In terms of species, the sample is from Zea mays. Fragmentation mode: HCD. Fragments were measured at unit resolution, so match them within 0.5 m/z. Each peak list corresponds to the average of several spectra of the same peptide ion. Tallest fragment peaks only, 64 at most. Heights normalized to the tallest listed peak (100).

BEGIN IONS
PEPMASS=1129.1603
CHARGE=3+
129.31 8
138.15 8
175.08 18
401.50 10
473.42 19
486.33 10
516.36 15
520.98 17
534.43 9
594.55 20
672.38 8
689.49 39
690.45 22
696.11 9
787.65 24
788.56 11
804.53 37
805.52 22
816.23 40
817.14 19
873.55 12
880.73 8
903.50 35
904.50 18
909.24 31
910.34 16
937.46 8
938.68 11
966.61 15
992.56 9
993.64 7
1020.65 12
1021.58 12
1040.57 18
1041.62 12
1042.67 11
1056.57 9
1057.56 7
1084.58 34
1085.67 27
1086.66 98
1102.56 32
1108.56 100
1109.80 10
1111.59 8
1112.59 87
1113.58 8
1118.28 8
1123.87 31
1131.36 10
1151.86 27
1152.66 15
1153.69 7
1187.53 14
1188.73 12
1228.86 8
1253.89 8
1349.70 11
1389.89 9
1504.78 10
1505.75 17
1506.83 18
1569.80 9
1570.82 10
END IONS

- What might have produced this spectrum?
    RTM[+15.9949]EQFAGFPASDDGEGPSSDFHVDSEGLQR	0.99

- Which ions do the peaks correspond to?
  816.23 = y15 2+, 689.49 = y6, 804.53 = y7, 903.50 = y8, 1084.58 = b9, 909.24 = y17 2+, 1151.86 = y22 2+, 1085.67 = b9 isotope, 787.65 = y14 2+, 805.52 = y7 isotope, 690.45 = y6 isotope, 594.55 = y10 2+, 473.42 = y4, 175.08 = y1, 904.50 = y8 isotope, 1040.57 = y9, 520.98 = y9 2+, 966.61 = y18 2+, 516.36 = b4-H2O, 1187.53 = y10, 1041.62 = y9 isotope, 1188.73 = y10 isotope, 1570.82 = b14 isotope, 1056.57 = a9, 1569.80 = b14, 1389.89 = y12, 534.43 = b4, 937.46 = b8, 880.73 = y16 2+, 672.38 = y6-NH3, 1253.89 = y24 2+